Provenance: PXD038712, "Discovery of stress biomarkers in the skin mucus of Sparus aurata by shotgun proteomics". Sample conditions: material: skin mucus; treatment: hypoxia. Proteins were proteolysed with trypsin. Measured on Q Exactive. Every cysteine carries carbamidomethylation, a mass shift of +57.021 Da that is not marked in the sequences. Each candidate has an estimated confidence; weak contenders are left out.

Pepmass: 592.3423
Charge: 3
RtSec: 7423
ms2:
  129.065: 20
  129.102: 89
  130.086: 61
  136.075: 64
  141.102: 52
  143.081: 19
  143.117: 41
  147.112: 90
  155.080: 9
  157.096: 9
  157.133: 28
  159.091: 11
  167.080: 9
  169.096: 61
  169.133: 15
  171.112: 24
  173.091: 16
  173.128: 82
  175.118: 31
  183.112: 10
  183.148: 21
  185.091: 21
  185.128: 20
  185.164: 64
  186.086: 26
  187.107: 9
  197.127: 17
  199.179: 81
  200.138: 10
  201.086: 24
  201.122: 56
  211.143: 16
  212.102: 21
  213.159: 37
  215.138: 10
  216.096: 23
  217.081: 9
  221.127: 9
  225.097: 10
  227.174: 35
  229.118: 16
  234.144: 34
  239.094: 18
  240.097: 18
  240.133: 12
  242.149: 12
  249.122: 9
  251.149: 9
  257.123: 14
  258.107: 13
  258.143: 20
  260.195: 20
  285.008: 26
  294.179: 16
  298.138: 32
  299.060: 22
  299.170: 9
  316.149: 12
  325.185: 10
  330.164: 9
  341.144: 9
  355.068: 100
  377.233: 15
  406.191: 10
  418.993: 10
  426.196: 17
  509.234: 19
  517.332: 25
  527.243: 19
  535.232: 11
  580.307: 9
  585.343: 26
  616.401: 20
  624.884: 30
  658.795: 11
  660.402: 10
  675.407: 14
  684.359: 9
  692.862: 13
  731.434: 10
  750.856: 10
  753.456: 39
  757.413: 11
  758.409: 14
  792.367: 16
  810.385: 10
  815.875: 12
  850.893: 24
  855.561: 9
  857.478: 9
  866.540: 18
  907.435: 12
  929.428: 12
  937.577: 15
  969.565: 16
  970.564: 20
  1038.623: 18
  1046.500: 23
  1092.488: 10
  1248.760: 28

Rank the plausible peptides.
- PAEQTPLTALHVGSLIK [0.99]

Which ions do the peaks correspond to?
[(129.102, "y1-H2O"), (130.086, "y1-NH3"), (141.102, "a2"), (147.112, "y1"), (169.096, "b2"), (240.133, "internal GSL-H2O"), (258.143, "internal GSL"), (260.195, "y2"), (298.138, "b3"), (377.233, "y7(2+)"), (426.196, "b4"), (509.234, "b5-H2O"), (517.332, "y5"), (527.243, "b5"), (580.307, "b11(2+)"), (616.401, "y6"), (624.884, "y12(2+)"), (675.407, "y13(2+)"), (692.862, "b14-H2O(2+)"), (753.456, "y7"), (758.409, "b15(2+)"), (866.540, "y8"), (937.577, "y9"), (1038.623, "y10"), (1248.760, "y12")]

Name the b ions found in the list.
b2, b3, b4, b5, b11 and b15.